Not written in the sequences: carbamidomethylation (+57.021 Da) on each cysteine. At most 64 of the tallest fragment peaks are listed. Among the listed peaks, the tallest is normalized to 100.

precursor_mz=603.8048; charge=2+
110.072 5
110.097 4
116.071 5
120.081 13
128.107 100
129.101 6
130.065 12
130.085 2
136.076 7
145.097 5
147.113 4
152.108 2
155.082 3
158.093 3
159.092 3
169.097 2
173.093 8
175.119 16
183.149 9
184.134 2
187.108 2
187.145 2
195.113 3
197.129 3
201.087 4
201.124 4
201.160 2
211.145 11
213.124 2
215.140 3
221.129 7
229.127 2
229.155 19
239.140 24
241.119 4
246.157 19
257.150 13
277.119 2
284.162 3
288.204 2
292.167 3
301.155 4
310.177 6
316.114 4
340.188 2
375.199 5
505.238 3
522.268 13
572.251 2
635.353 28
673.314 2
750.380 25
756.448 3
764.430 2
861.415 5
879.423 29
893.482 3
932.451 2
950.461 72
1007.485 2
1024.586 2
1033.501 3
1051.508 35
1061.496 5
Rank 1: (+42.01)-LTAEDLFEAR
Confidence in the match: 80%
Alternative assignments: none of these - 20%
Interpreted peaks:
110.072 5 ?
110.097 4 ?
116.071 5 ?
120.081 13 imm F
128.107 100 a1+
129.101 6 ?
130.065 12 ?
130.085 2 ?
136.076 7 ?
145.097 5 internal-TA-CO
147.113 4 ?
152.108 2 ?
155.082 3 internal-TA-H2O
158.093 3 y1-NH3+
159.092 3 ?
169.097 2 ?
173.093 8 internal-TA
175.119 16 y1+
183.149 9 ?
184.134 2 ?
187.108 2 ?
187.145 2 ?
195.113 3 ?
197.129 3 ?
201.087 4 internal-AE
201.124 4 ?
201.160 2 ?
211.145 11 ?
213.124 2 ?
215.140 3 ?
221.129 7 ?
229.127 2 y2-NH3+
229.155 19 a2+
239.140 24 b2-H2O+
241.119 4 ?
246.157 19 y2+
257.150 13 b2+
277.119 2 internal-FE
284.162 3 ?
288.204 2 ?
292.167 3 ?
301.155 4 ?
310.177 6 b3-H2O+
316.114 4 internal-AED
340.188 2 ?
375.199 5 y3+
505.238 3 y4-NH3+
522.268 13 y4+
572.251 2 ?
635.353 28 y5+
673.314 2 ?
750.380 25 y6+
756.448 3 ?
764.430 2 ?
861.415 5 y7-H2O+
879.423 29 y7+
893.482 3 ?
932.451 2 y8-H2O+
950.461 72 y8+
1007.485 2 ?
1024.586 2 ?
1033.501 3 y9-H2O+
1051.508 35 y9+
1061.496 5 ?

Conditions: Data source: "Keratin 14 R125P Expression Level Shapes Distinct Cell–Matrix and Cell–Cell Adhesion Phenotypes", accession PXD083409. Organism(s): Homo sapiens. Sample details: material: integrin adhesion complexes from keratinocytes; time: 72 h culture; extract: DTBP-crosslinked integrin adhesion complex isolation, in-gel trypsin digestion. The sample was digested using trypsin. Mass spectrometer: Q Exactive HF.